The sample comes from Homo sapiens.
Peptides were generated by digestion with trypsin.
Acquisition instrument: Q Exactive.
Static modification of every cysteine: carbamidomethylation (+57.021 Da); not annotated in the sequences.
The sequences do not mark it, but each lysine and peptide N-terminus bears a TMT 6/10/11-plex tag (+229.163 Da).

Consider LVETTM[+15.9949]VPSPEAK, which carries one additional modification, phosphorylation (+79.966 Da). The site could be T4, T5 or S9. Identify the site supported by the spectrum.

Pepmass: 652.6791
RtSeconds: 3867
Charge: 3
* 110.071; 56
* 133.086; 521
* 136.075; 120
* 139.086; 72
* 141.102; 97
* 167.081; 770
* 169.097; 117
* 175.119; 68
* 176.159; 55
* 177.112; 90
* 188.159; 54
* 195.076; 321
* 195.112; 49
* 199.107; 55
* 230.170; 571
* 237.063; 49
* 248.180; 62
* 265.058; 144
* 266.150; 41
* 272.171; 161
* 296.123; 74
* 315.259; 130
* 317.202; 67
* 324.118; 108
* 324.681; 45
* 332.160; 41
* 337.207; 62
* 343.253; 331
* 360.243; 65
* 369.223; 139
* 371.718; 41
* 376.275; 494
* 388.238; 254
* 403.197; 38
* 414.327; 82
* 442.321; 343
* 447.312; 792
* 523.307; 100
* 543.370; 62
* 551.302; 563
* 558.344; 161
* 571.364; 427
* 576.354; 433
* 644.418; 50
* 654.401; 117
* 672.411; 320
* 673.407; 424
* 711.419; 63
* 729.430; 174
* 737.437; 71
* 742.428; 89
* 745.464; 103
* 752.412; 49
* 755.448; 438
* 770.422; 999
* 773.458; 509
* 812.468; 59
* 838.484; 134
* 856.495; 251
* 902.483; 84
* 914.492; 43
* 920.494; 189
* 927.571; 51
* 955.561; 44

Site: S9. Peptide: LVETTM[+15.9949]VPS[+79.9663]PEAK. S9 fits b5 at 773.458 and b6 at 920.494; the alternative, T5, fails to. b4 at 672.411, b5 at 773.458 and b6 at 920.494 will fit S9 but will not fit T4.

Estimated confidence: near certain
Peak annotations:
intact tag 230.17
int(PS[+79.9663]-CO) 237.06
int(PS[+79.9663]) 265.06
a1 315.26
y4^2 337.21
b1 343.25
y5-H3PO4^2 371.72
y1 376.28
a2 414.33
b2 442.32
y2 447.31
a3 543.37
y3-H2O 558.34
b3 571.36
y3 576.35
a4 644.42
b4-H2O 654.40
b4 672.41
y4 673.41
y5-H3PO4 742.43
a5 745.46
b5-H2O 755.45
b5 773.46
b6-CH4SO 856.50
b6-H2O 902.48
b6 920.49
b7-CH4SO 955.56